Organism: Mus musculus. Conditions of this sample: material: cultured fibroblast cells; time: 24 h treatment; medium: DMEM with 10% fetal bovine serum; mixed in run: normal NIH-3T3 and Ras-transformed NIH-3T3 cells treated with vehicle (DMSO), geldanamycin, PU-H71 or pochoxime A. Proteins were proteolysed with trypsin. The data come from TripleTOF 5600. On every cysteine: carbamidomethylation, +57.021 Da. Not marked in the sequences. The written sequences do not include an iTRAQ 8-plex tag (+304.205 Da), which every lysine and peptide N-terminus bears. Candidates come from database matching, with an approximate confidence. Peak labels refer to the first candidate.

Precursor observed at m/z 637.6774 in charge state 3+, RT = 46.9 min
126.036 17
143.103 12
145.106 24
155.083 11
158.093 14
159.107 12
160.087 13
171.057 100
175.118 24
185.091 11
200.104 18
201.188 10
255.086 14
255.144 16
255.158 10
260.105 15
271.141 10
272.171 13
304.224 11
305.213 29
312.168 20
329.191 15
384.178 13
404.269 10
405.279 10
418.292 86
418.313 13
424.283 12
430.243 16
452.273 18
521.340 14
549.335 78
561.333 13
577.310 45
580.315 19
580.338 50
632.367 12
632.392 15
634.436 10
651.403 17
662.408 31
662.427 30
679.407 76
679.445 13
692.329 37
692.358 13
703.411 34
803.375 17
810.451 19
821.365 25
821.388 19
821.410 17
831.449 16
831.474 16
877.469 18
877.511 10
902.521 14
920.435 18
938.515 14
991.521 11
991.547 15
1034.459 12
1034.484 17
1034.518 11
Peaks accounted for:
y1 +R: 175.118
y5: 561.333
y6 +A: 632.367
y7 +A: 703.411
y8 +Q: 831.474
y9 +A: 902.521
b1 +F: 452.273
b3 +AG: 580.338
b4 +V: 679.407
b5 +M: 810.451
b6 +Q: 938.515
y1-NH3: 158.093
y5-H2O²⁺: 272.171
b7-H2O: 991.521
a1: 424.283
internal QAA: 271.141
tag ion: 305.213
Proposed peptides:
* FAGVMQAAQAASISVR: 0.90
Calculated mass: 1910.0351 Da; Matched intensity: 28%; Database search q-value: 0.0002; Source protein: Hydroxymethylglutaryl-CoA lyase, mitochondrial (Hmgcl, P38060); Taxon: Mus musculus; Neutral mass: 1910.010 Da